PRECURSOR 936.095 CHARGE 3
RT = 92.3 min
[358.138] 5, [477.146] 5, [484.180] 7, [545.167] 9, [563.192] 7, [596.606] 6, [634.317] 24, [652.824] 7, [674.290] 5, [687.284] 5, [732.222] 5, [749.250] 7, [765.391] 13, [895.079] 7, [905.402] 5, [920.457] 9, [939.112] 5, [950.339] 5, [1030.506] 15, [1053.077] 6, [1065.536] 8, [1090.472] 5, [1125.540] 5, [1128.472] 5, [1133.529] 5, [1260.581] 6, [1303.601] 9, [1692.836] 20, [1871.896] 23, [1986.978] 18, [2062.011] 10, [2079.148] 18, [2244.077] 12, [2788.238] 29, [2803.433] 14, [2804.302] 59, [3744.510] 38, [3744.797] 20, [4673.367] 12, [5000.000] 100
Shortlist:
- SNSNC[+57.0215]DAAFFYLLC[+57.0215]LSTGHPFEGAK | 90%
Modifications: carbamidomethylation on C5 and carbamidomethylation on C14
Explained intensity: 18%
Backbone bonds with an ion: 7 of 24
Measured neutral mass: 2805.263 Da
Stretches of unproven order: S1-C5, D6-A7, C14-K25
Peak annotations: {"1303.601": "y12", "765.391": "y14²⁺", "1692.836": "y15", "920.457": "y16²⁺", "1986.978": "y17", "2244.077": "y20", "563.192": "b5", "749.250": "b7", "732.222": "b7-NH3"}

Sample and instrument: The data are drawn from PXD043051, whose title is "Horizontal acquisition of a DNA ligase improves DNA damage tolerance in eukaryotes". Sample organism: Adineta vaga. Sample details: material: whole animal soluble protein extract. Protease used: trypsin. Data were collected on timsTOF Pro.